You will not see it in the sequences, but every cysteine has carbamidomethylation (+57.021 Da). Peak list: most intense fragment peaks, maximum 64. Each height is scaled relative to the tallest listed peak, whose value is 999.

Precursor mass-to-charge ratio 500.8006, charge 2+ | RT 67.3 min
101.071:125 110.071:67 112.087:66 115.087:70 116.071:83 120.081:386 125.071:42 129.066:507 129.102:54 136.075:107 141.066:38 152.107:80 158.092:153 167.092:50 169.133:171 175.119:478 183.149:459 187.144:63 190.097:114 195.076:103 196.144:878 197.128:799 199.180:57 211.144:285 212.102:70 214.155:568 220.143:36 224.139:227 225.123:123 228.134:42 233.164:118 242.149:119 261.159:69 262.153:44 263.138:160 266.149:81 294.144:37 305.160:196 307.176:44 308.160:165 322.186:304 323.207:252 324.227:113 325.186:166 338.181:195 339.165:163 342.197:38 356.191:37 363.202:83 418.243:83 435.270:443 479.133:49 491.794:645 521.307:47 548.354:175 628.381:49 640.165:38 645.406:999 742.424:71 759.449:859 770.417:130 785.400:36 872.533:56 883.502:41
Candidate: QINPILFR
ID confidence: 99%
Alternative assignments: n/a
PTMs: none
Chemical formula: C47H77N13O11
Calculated monoisotopic mass: 999.5866 Da
Precursor error: +0.1 ppm
Cleavages seen: 7 of 7
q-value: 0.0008
Taxon: Brugia malayi
Measured neutral mass: 999.587 Da
Identified fragments:
- 101.07: a1
- 112.09: immonium R-17
- 120.08: immonium F
- 158.09: y1-17
- 175.12: y1
- 183.15: internal-PI-28
- 211.14: internal-PI
- 212.10: internal-NP
- 214.16: a2
- 224.14: b2-18
- 225.12: b2-17
- 228.13: internal-IN
- 233.16: internal-LF-28
- 242.15: b2
- 261.16: internal-LF
- 305.16: y2-17
- 322.19: y2
- 323.21: y5(2+)
- 324.23: internal-PIL
- 325.19: internal-INP
- 338.18: b3-18
- 339.17: b3-17
- 356.19: b3
- 418.24: y3-17
- 435.27: y3
- 491.79: precursor-18(2+)
- 548.35: y4
- 628.38: y5-17
- 645.41: y5
- 742.42: y6-17
- 759.45: y6
- 872.53: y7

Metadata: The analysed material came from Brugia malayi. Sample details: material: microfilariae; time: microfilariae; treatment: PNGase F deglycosylation in 18O water; extract: total tryptic peptides (no enrichment). enzyme=trypsin. Precursors were fragmented using HCD; instrument: Q Exactive.